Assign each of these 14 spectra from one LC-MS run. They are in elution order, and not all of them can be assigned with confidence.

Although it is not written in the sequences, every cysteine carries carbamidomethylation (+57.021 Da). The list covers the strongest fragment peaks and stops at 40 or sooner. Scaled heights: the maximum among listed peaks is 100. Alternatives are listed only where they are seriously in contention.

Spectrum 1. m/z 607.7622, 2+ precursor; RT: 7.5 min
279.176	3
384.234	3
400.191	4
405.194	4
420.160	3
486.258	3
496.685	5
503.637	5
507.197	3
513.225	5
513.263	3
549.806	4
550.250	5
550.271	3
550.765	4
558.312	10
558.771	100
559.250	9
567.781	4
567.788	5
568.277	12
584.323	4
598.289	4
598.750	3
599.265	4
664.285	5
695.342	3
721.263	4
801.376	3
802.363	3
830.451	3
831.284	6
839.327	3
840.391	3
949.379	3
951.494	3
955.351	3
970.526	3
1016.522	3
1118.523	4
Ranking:
#1 NRIS(ph)NCSQR | very likely
Formula: C42H76N19O19PS; Monoisotopic mass: 1213.5023 Da; Backbone bonds with an ion: 3 of 8; Residues whose order the peaks leave open: N1-I3, C6-R9
Fragment ions:
* 384.234 = b3
* 550.250 = y4
* 558.771 = precursor-H3PO4 2+
* 598.750 = precursor-H2O 2+
* 664.285 = y5
* 831.284 = y6

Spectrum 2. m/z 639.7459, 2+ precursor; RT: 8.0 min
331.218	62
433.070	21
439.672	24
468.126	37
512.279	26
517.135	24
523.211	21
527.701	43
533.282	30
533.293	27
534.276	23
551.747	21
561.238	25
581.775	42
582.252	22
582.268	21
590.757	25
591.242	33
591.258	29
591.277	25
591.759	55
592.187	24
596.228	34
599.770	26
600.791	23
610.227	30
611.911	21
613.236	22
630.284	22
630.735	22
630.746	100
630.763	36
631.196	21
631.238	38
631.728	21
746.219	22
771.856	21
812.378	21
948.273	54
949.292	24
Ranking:
#1 SHY(ph)YDSDRR | likely
#2 SHYY(ph)DSDRR | long shot
Fragment ions for the first candidate:
* 331.218 = y2
* 468.126 = b3
* 527.701 = y7 2+
* 533.282 = y4
* 590.757 = precursor-H3PO4 2+
* 591.258 = precursor-H3PO4 2+ M+1
* 596.228 = y8 2+
* 630.284 = y5-H2O
* 630.746 = precursor-H2O 2+
* 631.196 = b4
* 631.238 = precursor-NH3 2+
* 746.219 = b5
* 948.273 = b7

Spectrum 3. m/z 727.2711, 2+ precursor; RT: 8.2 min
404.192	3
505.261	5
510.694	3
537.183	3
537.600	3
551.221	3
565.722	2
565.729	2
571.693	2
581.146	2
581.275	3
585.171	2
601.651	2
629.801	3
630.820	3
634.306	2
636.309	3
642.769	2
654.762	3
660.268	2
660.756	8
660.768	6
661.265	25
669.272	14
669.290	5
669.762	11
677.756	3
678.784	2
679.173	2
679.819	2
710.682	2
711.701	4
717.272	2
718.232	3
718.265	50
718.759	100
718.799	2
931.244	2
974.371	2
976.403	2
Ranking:
#1 QPS(ph)SPY(ph)EDKDK | toss-up
#2 QPSS(ph)PY(ph)EDKDK | long shot
#3 QPS(ph)S(ph)PYEDKDK | long shot
Fragment ions for the first candidate:
* 505.261 = y4
* 565.722 = y9-H3PO4 2+
* 634.306 = y5
* 718.265 = precursor-H2O 2+
* 718.759 = precursor-NH3 2+
* 974.371 = y7

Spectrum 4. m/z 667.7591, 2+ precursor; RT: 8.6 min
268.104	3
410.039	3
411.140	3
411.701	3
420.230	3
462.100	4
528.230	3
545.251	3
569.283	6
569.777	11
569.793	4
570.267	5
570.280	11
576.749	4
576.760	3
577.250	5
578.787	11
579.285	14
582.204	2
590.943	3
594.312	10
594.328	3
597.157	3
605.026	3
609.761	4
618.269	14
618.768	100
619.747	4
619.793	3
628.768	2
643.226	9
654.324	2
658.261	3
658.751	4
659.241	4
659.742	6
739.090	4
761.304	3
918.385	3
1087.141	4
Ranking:
#1 S(ph)RSYS(ph)PAHNR | toss-up
#2 SRS(ph)YS(ph)PAHNR | long shot
#3 SRSY(ph)S(ph)PAHNR | long shot
Fragment ions for the first candidate:
* 411.140 = b3
* 594.312 = y5
* 618.768 = precursor-H3PO4 2+
* 643.226 = b5-H3PO4
* 658.751 = precursor-H2O 2+
* 659.241 = precursor-NH3 2+
* 659.742 = precursor-NH3 2+ M+1
* 761.304 = y6

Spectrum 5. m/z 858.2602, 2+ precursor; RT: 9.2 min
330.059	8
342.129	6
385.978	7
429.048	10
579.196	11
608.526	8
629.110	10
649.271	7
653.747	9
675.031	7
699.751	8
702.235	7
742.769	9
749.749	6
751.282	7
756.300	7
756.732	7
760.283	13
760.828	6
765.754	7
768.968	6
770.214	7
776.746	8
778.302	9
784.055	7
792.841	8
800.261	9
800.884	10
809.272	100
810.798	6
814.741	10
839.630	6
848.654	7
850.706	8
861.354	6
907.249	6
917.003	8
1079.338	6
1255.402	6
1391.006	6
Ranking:
#1 SEDES(ph)ET(ph)EDEEEK | very likely
Formula: C59H92N14O41P2; Monoisotopic mass: 1714.5020 Da; Backbone bonds with an ion: 3 of 12; Residues whose order the peaks leave open: E2-T7, D9-K13
Fragment ions:
* 579.196 = y9-H3PO4 2+
* 649.271 = y5
* 765.754 = y12-H3PO4 2+
* 778.302 = y6
* 809.272 = precursor-H3PO4 2+
* 814.741 = y12 2+
* 861.354 = y7-H3PO4

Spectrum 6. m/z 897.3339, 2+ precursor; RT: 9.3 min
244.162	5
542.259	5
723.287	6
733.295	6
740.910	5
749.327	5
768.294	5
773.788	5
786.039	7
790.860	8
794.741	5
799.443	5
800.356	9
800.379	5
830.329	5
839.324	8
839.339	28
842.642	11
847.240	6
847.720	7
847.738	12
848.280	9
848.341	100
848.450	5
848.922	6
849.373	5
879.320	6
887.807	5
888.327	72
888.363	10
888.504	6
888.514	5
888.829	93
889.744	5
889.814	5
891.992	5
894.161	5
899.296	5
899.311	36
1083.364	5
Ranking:
#1 ETS(ph)VSKEDT(ph)DHEEK | long shot
#2 ETSVS(ph)KEDT(ph)DHEEK | long shot
#3 ETS(ph)VS(ph)KEDTDHEEK | long shot
Fragment ions for the first candidate:
* 542.259 = y4
* 733.295 = y12-H3PO4 2+
* 848.341 = precursor-H3PO4 2+
* 888.327 = precursor-H2O 2+
* 888.829 = precursor-NH3 2+

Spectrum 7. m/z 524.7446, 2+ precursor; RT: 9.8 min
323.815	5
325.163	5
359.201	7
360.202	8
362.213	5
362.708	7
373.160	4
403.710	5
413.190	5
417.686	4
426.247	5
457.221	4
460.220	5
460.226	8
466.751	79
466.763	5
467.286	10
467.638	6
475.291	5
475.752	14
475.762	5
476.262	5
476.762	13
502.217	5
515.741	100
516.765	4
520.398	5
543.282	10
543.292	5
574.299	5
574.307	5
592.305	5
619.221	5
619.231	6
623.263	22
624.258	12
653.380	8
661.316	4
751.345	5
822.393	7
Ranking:
#1 EPAKPS(ph)PSR | very likely
Formula: C41H70N13O17P; Monoisotopic mass: 1047.4750 Da; Backbone bonds with an ion: 5 of 8; Residues whose order the peaks leave open: P5-S6, P7-R9
Fragment ions:
* 359.201 = y3
* 362.708 = y7-H3PO4 2+
* 460.226 = y8 2+
* 475.752 = precursor-H3PO4 2+
* 515.741 = precursor-H2O 2+
* 592.305 = b6-H3PO4
* 623.263 = y5
* 653.380 = y6-H3PO4
* 751.345 = y6
* 822.393 = y7

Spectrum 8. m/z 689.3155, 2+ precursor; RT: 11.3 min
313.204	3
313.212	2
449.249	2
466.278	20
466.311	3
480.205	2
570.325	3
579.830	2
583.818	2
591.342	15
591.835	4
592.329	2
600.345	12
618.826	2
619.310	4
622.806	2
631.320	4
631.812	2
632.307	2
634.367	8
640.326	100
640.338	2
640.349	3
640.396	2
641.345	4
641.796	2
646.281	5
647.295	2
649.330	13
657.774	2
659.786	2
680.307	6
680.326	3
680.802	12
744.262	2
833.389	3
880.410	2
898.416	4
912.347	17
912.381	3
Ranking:
#1 RRS(ph)PS(ph)PAPPPR | very likely
Formula: C52H90N20O20P2; Monoisotopic mass: 1376.6115 Da; Backbone bonds with an ion: 4 of 10; Residues whose order the peaks leave open: P4-S5, P6-A7, P8-R11
Fragment ions:
* 313.212 = b2
* 449.249 = y4-NH3
* 466.278 = y4
* 480.205 = b3
* 634.367 = y6
* 640.326 = precursor-H3PO4 2+
* 646.281 = b5-H3PO4
* 680.307 = precursor-H2O 2+
* 680.802 = precursor-NH3 2+
* 744.262 = b5
* 880.410 = y8-H2O
* 898.416 = y8
* 912.347 = b7

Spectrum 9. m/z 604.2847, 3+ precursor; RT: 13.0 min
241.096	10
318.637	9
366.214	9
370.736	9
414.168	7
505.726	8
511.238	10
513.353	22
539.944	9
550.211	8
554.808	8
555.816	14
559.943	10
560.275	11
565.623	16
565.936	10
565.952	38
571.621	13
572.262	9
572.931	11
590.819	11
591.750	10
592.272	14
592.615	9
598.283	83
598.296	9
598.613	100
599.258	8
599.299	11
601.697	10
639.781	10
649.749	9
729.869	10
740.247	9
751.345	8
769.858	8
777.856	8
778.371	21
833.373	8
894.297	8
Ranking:
#1 QQSSSSKGDS(ph)PELKPR | very likely
Formula: C70H120N23O31P; Monoisotopic mass: 1809.8258 Da; Backbone bonds with an ion: 3 of 15; Residues whose order the peaks leave open: S3-G8, D9-E12, L13-R16
Fragment ions:
* 414.168 = b4-NH3
* 511.238 = y8 2+
* 513.353 = y4
* 554.808 = y10-H3PO4 2+
* 571.621 = precursor-H3PO4 3+
* 598.283 = precursor-H2O 3+
* 598.613 = precursor-NH3 3+
* 649.749 = b12 2+
* 777.856 = y14 2+
* 833.373 = y15-NH3 2+

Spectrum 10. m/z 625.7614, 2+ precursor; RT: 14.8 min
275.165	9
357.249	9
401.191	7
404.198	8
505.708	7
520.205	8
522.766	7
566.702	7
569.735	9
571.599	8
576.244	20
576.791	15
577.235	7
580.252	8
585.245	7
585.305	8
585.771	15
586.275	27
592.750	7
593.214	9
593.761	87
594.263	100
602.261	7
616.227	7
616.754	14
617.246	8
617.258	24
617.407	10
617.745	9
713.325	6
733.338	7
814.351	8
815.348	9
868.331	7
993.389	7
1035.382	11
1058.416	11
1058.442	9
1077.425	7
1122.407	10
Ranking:
#1 KEDM(ox)EY(ph)ALR | very likely
Formula: C49H80N13O21PS; Monoisotopic mass: 1249.5050 Da; Backbone bonds with an ion: 4 of 8; Residues whose order the peaks leave open: D3-M4, Y6-R9
Fragment ions:
* 520.205 = b4
* 585.245 = y4-NH3
* 593.761 = precursor-CH4SO 2+
* 594.263 = precursor-CH4SO 2+ M+1
* 602.261 = y4
* 616.754 = precursor-H2O 2+
* 617.246 = precursor-NH3 2+
* 617.745 = precursor-NH3 2+ M+1
* 814.351 = y6-CH4SO
* 993.389 = y7
* 1058.416 = y8-CH4SO
* 1122.407 = y8

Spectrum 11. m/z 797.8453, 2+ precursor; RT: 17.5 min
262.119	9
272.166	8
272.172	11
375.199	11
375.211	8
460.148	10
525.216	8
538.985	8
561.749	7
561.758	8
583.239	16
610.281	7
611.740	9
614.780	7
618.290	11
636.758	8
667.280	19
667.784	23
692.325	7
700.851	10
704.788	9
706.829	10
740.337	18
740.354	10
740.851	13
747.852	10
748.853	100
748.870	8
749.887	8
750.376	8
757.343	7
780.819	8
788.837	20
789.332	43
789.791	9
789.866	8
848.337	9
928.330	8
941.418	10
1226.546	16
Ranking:
#1 NFIGNSNHGSQS(ph)PR | likely
#2 NFIGNSNHGS(ph)QSPR | long shot
Fragment ions for the first candidate:
* 262.119 = b2
* 272.172 = y2
* 375.199 = b3
* 525.216 = y9 2+
* 561.758 = y11-H3PO4 2+
* 618.290 = y12-H3PO4 2+
* 667.280 = y12 2+
* 667.784 = y12 2+ M+1
* 748.853 = precursor-H3PO4 2+
* 750.376 = y7-H3PO4
* 788.837 = precursor-H2O 2+
* 789.332 = precursor-NH3 2+
* 848.337 = y7
* 941.418 = b9

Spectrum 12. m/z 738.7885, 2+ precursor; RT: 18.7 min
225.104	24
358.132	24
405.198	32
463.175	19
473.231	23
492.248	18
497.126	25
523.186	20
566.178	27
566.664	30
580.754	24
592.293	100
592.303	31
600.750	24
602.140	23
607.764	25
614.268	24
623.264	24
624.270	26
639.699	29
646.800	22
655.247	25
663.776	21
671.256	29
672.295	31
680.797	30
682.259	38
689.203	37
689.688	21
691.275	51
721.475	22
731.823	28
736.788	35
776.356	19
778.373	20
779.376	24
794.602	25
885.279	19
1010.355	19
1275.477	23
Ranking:
#1 NSSS(ph)NEWTGETGK | toss-up
#2 NSS(ph)SNEWTGETGK | long shot
#3 NS(ph)SSNEWTGETGK | long shot
Fragment ions for the first candidate:
* 358.132 = b4-H3PO4
* 473.231 = y5-H2O
* 592.293 = y6
* 778.373 = y7
* 885.279 = b7
* 1275.477 = y11

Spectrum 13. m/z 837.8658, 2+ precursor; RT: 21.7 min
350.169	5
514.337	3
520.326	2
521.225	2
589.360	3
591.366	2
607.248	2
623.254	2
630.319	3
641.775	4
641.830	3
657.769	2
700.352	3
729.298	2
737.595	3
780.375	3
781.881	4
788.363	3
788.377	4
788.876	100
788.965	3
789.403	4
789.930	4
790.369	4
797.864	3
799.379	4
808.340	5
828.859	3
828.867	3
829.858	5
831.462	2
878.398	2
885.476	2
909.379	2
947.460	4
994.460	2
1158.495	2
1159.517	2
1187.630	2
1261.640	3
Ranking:
#1 RASSDLS(ph)IASSEEDK | likely
#2 RASSDLSIAS(ph)SEEDK | long shot
Fragment ions for the first candidate:
* 350.169 = b7-H3PO4 2+
* 607.248 = y5
* 630.319 = b6
* 788.876 = precursor-H3PO4 2+
* 828.859 = precursor-H2O 2+
* 878.398 = y8
* 1158.495 = y10

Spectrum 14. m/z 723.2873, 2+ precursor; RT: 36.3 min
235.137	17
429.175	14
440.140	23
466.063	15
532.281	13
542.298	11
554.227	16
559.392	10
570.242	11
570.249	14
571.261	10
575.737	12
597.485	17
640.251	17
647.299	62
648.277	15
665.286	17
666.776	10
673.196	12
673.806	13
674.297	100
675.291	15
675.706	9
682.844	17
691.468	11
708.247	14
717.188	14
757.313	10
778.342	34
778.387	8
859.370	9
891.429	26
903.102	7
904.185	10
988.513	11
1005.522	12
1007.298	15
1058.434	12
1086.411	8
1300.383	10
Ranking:
#1 GS(ph)TDNLMDDIER | toss-up
#2 GST(ph)DNLMDDIER | toss-up
Fragment ions for the first candidate:
* 532.281 = y4
* 570.249 = b6-H3PO4
* 647.299 = y5
* 674.297 = precursor-H3PO4 2+
* 778.342 = y6
* 891.429 = y7

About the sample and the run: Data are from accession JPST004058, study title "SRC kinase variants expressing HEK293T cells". This sample is of Homo sapiens origin. Experimental condition: strain: HEK293T; material: cell lysate; extract: TiO2 phosphopeptide enrichment. Protease used: trypsin.